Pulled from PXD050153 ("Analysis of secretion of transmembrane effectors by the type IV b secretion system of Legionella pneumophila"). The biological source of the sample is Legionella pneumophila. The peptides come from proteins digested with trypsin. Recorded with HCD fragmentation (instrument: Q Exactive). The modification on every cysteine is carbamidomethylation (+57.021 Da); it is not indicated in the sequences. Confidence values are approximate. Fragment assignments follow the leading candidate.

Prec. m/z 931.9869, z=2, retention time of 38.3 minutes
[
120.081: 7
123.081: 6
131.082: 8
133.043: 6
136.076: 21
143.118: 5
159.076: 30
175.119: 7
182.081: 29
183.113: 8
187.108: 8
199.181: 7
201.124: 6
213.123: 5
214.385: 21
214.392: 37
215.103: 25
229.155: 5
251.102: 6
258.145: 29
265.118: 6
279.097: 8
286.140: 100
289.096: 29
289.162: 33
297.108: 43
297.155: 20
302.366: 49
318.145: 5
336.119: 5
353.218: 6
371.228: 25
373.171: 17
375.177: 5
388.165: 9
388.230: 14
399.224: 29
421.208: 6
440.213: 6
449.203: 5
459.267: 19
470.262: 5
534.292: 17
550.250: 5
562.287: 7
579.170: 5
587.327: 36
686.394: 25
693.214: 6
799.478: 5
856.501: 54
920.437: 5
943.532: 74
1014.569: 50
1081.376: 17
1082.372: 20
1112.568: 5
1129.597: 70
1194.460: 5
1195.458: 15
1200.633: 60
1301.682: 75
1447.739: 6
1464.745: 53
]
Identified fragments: 175.119 y1 +R, 289.162 y2 +N, 388.230 y3 +V, 459.267 y4 +A, 587.327 y5 +Q, 686.394 y6 +V, 799.478 y7 +L, 856.501 y8 +G, 943.532 y9 +S, 1014.569 y10 +A, 1129.597 y11 +D, 1200.633 y12 +A, 1301.682 y13 +T, 1464.745 y14 +Y, 286.140 b3 +GDI, 399.224 b4 +I, 562.287 b5 +Y, 920.437 b9, 1112.568 y11-NH3, 258.145 a3, 371.228 a4, 534.292 a5, 131.082 internal-AS-CO, 159.076 internal-AS, 265.118 internal-YT, 136.076 imm. Y
Best candidate: GDIIYTADASGLVQAVNR [99%]
Elemental formula: C80H131N23O28; Calculated monoisotopic mass: 1861.9534 Da; Precursor error: +3.1 ppm; Matched intensity: 64%; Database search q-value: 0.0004; Order taken from the database: G1-I3